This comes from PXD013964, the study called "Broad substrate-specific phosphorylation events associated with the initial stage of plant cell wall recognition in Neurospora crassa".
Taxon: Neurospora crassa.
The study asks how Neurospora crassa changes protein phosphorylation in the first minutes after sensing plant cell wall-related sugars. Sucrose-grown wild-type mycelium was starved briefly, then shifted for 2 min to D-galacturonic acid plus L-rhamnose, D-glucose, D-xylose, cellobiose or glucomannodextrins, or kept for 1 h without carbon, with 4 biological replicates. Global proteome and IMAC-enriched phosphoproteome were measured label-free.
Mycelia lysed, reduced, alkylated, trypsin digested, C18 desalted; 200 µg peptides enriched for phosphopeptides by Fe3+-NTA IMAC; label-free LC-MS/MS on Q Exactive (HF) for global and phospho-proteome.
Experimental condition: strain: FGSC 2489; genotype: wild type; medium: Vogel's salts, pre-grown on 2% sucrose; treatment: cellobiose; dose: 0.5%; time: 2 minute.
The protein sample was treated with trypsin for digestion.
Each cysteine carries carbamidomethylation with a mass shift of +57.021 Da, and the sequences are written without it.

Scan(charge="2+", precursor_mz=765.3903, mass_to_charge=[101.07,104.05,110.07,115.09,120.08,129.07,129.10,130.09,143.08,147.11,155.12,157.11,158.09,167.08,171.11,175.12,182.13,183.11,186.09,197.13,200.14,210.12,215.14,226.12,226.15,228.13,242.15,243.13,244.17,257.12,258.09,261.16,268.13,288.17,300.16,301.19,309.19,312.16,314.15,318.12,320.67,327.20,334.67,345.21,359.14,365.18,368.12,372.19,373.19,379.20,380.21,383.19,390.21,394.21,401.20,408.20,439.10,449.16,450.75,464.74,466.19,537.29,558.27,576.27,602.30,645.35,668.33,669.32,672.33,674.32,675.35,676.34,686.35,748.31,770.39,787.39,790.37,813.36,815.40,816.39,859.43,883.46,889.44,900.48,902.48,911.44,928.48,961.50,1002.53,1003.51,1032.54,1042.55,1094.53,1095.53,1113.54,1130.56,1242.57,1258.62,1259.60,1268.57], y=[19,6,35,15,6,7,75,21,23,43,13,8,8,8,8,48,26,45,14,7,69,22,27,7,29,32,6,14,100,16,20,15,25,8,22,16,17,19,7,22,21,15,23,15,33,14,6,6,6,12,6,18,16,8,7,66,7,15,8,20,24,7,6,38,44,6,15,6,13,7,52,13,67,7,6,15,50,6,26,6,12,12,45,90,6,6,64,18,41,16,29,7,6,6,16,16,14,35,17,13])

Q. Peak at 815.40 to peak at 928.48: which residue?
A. That is a gap of 113.08, so it matches leucine or isoleucine (L/I) (residue mass 113.08).

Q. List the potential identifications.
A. RGGHPYFIPCTPK (prob. 99%)

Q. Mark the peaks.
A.
- immonium H, 110.07
- immonium F, 120.08
- y1-H2O, 129.10
- y1-NH3, 130.09
- y1, 147.11
- y2-H2O, 226.15
- y2, 244.17
- y3-H2O, 327.20
- b6 2+, 334.67
- y3, 345.21
- internal PCT, 359.14
- a4, 380.21
- b4, 408.20
- b8 2+, 464.74
- y5, 602.30
- b6, 668.33
- b7, 815.40
- a8, 900.48
- b8-NH3, 911.44
- b8, 928.48

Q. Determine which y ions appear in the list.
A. y1, y2, y3 and y5.